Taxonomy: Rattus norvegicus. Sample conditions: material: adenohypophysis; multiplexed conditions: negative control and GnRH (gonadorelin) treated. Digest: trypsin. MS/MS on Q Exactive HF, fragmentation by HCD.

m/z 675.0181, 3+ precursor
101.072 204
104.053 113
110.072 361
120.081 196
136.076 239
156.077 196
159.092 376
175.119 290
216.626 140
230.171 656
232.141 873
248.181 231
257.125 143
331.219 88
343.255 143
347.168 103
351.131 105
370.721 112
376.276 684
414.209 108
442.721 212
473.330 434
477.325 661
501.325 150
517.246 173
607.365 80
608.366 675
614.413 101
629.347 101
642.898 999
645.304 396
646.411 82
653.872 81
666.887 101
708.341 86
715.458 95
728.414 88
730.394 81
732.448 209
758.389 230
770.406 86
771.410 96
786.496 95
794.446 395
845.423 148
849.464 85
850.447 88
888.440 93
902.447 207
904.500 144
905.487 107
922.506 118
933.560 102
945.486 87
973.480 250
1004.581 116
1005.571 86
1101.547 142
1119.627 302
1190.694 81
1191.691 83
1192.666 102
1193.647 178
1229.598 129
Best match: [+229.1629]-GDDQLSGAQQWMTK[+229.1629]
Match confidence: 0.99
Alternatives: nothing close
Mods: a TMT 6/10/11-plex tag on the N-terminus and a TMT 6/10/11-plex tag on K14
Molecular formula: C81[13C]8H141N21[15N]2O28S
Bonds covered: 11 of 13
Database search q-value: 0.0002
Source protein: Papillary renal cell carcinoma (Translocation-associated) (Predicted) (Prcc, A0A9K3Y8G4)
Protein positions: 413-426
Observed mass: 2022.032 Da
Residues the ladder does not order: G1-D3
Ion assignments:
y1: 376.276
y3: 608.366
y2: 477.325
whole tag: 230.171
b4: 645.304
y4: 794.446
Imm-W: 159.092
b8: 973.480
b5: 758.389
b7: 902.447
Imm-Q: 101.072
b3: 517.246
b6: 845.423
y5-H2O: 904.500
int. GAQ: 257.125
b9: 1101.547
b10: 1229.598
y5: 922.506
Imm-M: 104.053
a8: 945.486
a5: 730.394